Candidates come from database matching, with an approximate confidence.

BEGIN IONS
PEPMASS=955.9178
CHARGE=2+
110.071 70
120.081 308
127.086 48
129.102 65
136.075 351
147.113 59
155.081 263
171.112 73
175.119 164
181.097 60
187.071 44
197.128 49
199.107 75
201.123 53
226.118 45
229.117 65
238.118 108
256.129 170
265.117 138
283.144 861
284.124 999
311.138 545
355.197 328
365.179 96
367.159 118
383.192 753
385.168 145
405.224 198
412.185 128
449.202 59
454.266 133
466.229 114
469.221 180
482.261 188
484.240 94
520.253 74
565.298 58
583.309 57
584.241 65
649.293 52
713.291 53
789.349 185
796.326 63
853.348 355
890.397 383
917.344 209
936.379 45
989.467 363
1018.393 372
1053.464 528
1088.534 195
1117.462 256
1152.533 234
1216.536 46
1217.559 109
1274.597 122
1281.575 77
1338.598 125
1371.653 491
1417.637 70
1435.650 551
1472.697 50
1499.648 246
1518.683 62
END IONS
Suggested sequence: FYTPGEVVTGM(+15.99)EDFM(+15.99)R, 0.99
Modified residues: oxidation on M11 and oxidation on M15; Formula: C84H123N19O28S2; Calculated monoisotopic mass: 1909.8226 Da; Mass error: -0.8 ppm; Share of listed intensity explained: 66%; Cleavages seen: 9 of 15; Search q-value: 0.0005; Source protein: Exosome complex component RRP4 (LOC118262626, A0A2H1W0G5); Residues the ladder does not order: F1-Y2, P4-E6, G10-M11, E12-D13, F14-M15
Assignments: 284.124 (int PGE); 283.144 (a2); 383.192 (int PGEV); 1435.650 (y13-CH4SO); 311.138 (b2); 1053.464 (y9-CH4SO); 1018.393 (y8); 853.348 (y7-CH4SO); 136.075 (imm(Y)); 120.081 (imm(F)); 1117.462 (y9); 1499.648 (y13); 1152.533 (y10-CH4SO); 917.344 (y7); 405.224 (y3-CH4SO); 482.261 (int PGEVV); 469.221 (y3); 256.129 (int TPG); 175.119 (y1); 385.168 (int TPGE); 412.185 (b3); 1338.598 (y12-CH4SO); 238.118 (int TPG-H2O); 1281.575 (y11-CH4SO); 520.253 (y4-CH4SO); 796.326 (y6-CH4SO); 583.309 (int PGEVVT); 713.291 (y5); 649.293 (y5-CH4SO); 1216.536 (y10)

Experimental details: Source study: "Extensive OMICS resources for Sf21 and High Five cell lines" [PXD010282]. Organisms in this study: Spodoptera frugiperda and Trichoplusia ni. Proteolysis was carried out with trypsin. Multiply charged fragments may be listed at their singly charged m/z, since the data were charge-deconvoluted.